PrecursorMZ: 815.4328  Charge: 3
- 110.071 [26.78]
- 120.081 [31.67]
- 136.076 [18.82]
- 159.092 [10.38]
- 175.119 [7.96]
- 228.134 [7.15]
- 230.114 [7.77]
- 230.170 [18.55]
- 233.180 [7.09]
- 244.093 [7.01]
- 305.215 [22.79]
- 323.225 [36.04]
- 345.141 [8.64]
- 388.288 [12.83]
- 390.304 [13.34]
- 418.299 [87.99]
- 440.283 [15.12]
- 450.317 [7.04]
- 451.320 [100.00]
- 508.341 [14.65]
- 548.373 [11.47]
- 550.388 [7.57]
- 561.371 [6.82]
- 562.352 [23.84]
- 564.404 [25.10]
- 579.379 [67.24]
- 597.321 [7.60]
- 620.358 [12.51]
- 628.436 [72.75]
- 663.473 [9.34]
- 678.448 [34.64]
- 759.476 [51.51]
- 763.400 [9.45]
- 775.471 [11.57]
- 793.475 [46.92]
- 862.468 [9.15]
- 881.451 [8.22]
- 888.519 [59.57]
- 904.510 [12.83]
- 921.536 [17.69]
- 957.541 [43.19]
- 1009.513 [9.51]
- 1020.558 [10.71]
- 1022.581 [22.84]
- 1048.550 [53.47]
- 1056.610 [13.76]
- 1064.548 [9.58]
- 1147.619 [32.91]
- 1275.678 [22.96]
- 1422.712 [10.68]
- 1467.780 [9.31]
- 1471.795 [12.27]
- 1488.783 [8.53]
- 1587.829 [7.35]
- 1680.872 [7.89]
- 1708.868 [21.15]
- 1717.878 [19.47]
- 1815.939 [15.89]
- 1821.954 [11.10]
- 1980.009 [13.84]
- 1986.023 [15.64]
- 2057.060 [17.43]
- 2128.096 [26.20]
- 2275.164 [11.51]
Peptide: (tmtpro)-LPLMEC(cam)VQM(ox)TQDVQK(tmtpro)
Match confidence: 99%
Explained intensity: 59%
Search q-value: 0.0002
Neutral mass: 2443.277 Da
Order taken from the database: P2-L3
Peak identities:
internal VQ	228.13
internal TQ	230.11
internal QD	244.09
cleaved tag	305.22
internal TQD	345.14
a1	390.30
b1	418.30
y1	451.32
y2-H2O	561.37
y2-NH3	562.35
y2	579.38
b3	628.44
y3	678.45
b4	759.48
y4-H2O	775.47
y4	793.48
b5	888.52
y5-NH3	904.51
y5	921.54
a6	1020.56
y6	1022.58
b6	1048.55
b7	1147.62
b8	1275.68
b9	1422.71
b11-CH4SO	1587.83

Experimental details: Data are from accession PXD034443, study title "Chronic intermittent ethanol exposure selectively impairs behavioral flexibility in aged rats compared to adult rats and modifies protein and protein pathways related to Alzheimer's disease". The biological source of the sample is Rattus norvegicus. Recorded for this sample: material: hippocampus; time: young adult (8 weeks old at start); tmt mix: ethanol gavage and water gavage rats; fraction: 10. Proteins were subjected to digestion with trypsin. Measurements were performed with Q Exactive HF as the instrument.